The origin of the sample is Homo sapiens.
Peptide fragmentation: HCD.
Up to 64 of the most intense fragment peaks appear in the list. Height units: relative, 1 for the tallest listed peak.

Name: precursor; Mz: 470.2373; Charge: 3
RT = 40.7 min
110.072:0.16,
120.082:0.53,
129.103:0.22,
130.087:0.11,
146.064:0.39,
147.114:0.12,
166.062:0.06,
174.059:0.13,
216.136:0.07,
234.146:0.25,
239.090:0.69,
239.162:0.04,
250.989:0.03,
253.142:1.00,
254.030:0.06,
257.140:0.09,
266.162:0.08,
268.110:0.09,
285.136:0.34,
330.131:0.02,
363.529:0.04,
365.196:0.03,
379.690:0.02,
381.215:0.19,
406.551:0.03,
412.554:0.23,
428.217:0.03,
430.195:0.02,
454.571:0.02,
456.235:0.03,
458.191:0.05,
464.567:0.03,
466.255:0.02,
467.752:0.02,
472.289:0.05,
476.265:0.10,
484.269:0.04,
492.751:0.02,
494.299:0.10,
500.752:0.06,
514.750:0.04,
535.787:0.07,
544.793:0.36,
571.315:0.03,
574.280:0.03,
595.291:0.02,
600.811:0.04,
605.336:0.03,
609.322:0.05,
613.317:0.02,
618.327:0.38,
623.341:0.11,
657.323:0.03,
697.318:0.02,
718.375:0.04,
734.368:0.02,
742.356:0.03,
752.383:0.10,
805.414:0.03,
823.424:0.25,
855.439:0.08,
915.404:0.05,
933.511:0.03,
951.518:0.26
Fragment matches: 147.114 (y1 +K), 234.146 (y2 +S), 381.215 (y3 +F), 494.299 (y4 +L), 623.341 (y5 +E), 752.383 (y6 +E), 823.424 (y7 +A), 951.518 (y8 +K), 476.265 (y8 2+), 544.793 (y9 2+ +H), 363.529 (y9 3+), 618.327 (y10 2+ +F), 412.554 (y10 3+), 174.059 (b1 +(ac)-M), 458.191 (b3 +FH), 657.323 (b5 +KA), 915.404 (b7 +EE), 514.750 (b8 2+ +L), 129.103 (y1-H2O), 130.087 (y1-NH3), 216.136 (y2-H2O), 605.336 (y5-H2O), 805.414 (y7-H2O), 933.511 (y8-H2O), 467.752 (y8-NH3 2+), 535.787 (y9-H2O 2+), 609.322 (y10-H2O 2+), 285.136 (b4-NH3 2+), 146.064 (a1), 430.195 (a3), 464.567 (prec-NH3 3+), 266.162 (internal HK), 330.131 (internal AEE), 484.269 (internal FHKA), 110.072 (imm(H)), 120.082 (imm(F))
Top candidate: (ac)-MFHKAEELFSK
Reliability: secure
PTMs: acetylation on the N-terminus
Elemental formula: C65H97N15O18S
Monoisotopic mass: 1407.6857 Da
Error: +3.1 ppm
Share of listed intensity explained: 65%
Observed mass: 1407.690 Da
Order not fixed by the main ion series: none